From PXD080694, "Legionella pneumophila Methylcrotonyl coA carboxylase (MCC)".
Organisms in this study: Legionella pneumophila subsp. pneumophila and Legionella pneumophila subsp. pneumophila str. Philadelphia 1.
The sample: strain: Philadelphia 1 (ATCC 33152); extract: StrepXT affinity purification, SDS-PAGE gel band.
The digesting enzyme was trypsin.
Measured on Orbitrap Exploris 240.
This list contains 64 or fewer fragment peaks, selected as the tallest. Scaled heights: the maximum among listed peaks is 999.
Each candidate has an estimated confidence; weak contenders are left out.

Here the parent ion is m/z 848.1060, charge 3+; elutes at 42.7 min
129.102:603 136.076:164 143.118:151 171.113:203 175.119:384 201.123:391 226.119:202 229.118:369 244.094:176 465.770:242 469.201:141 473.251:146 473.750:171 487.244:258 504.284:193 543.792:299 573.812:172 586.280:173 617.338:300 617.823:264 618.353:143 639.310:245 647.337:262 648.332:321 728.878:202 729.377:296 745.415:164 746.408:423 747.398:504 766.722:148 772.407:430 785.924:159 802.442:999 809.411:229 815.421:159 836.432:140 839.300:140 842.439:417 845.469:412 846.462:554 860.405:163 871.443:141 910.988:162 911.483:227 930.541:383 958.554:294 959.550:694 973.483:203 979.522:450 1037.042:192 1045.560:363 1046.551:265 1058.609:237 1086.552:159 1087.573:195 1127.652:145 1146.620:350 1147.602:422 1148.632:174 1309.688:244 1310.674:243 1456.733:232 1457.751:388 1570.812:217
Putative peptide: VENKDHHLIFYTDKGQLSIER
Estimated confidence: 99%
Mods: none
Monoisotopic mass: 2541.2976 Da
Mass error: -0.6 ppm
Share of listed intensity explained: 38%
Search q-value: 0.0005
From protein: Biotin carboxylase (lpg1829, Q5ZUG9)
Taxon: Legionella pneumophila
Observed mass: 2541.296 Da
Order not shown by the fragments: V1-E2, N3-D5, Q16-L17, S18-E20
Matched peaks: 175.119 -> y1; 504.284 -> y4; 745.415 -> y6; 802.442 -> y7; 930.541 -> y8; 465.770 -> y8^2; 1045.560 -> y9; 1146.620 -> y10; 573.812 -> y10^2; 1309.688 -> y11; 1456.733 -> y12; 728.878 -> y12^2; 229.118 -> b2; 586.280 -> b5; 860.405 -> b7; 973.483 -> b8; 487.244 -> b8^2; 1086.552 -> b9; 543.792 -> b9^2; 201.123 -> a2; 842.439 -> precursor-NH3^3; 136.076 -> immonium Y; 729.377 -> y12^2 M+1